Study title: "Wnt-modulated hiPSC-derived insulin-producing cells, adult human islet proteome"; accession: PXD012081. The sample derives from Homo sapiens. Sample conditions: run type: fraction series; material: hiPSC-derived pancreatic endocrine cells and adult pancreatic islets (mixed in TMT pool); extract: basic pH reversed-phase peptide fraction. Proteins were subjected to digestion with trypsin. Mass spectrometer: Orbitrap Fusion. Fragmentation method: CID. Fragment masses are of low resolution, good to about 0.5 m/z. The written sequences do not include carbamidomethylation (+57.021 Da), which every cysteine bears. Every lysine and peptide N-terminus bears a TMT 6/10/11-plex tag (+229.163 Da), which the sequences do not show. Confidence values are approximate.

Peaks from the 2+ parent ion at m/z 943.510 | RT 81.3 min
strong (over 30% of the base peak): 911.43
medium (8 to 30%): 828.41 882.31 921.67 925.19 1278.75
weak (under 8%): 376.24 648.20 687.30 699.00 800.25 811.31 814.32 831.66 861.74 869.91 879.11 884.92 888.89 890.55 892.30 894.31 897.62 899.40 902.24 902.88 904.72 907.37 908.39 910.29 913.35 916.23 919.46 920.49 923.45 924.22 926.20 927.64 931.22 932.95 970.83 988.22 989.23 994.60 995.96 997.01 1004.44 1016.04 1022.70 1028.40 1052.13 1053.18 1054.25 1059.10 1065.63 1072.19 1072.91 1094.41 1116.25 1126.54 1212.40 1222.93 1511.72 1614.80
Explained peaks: 376.24 y1; 648.20 y4; 811.31 y5; 814.32 b6-H2O; 882.31 y6; 1004.44 b8; 1054.25 y8; 1212.40 y10
Sequence: IM[Oxidation]AISAGDAYASNK, probability 90%
Mods: oxidation on M2
Molecular formula: C76[13C]8H138N18[15N]2O26S
Theoretical neutral mass: 1885.0021 Da
Explained intensity: 11%
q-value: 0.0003
Protein match: Plakophilin-2 (PKP2, Q99959)
Residues: 822-835
Measured neutral mass: 1885.005 Da